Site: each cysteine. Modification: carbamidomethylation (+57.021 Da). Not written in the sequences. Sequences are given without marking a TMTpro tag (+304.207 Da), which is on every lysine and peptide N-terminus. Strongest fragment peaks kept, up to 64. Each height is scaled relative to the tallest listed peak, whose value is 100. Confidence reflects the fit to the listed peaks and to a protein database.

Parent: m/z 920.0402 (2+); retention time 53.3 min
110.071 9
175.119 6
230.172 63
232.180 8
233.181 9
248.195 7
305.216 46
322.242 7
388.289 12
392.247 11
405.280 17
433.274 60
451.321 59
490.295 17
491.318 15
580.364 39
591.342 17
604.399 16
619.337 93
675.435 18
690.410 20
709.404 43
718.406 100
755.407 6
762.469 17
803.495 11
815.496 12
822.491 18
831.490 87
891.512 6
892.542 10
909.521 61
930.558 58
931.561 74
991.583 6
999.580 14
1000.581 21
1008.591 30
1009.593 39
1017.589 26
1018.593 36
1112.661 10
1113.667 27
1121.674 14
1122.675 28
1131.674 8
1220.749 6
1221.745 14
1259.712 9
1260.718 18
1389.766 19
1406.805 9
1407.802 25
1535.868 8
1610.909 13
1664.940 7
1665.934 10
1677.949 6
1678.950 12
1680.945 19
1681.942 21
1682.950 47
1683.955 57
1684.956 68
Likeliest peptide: QGEVIVSIEEK [0.99]
Formula: C69[13C]14H141N15[15N]4O26
Bonds covered: 10 of 10
Order not fixed by the main ion series: none
Identified fragments: 305.216 tag ion; 405.280 a1; 433.274 b1; 451.321 y1; 490.295 b2; 580.364 y2; 591.342 a3; 619.337 b3; 690.410 a4; 709.404 y3; 718.406 b4; 803.495 a5; 822.491 y4; 831.490 b5; 891.512 y5-H2O; 909.521 y5; 930.558 b6; 999.580 b7-H2O; 1008.591 y6; 1017.589 b7; 1112.661 b8-H2O; 1121.674 y7; 1220.749 y8; 1259.712 b9; 1406.805 y10

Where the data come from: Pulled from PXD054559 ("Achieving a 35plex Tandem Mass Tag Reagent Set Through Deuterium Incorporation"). Species: Homo sapiens. Experimental condition: material: cells. For digestion, trypsin was used. Ion dissociation was performed by HCD.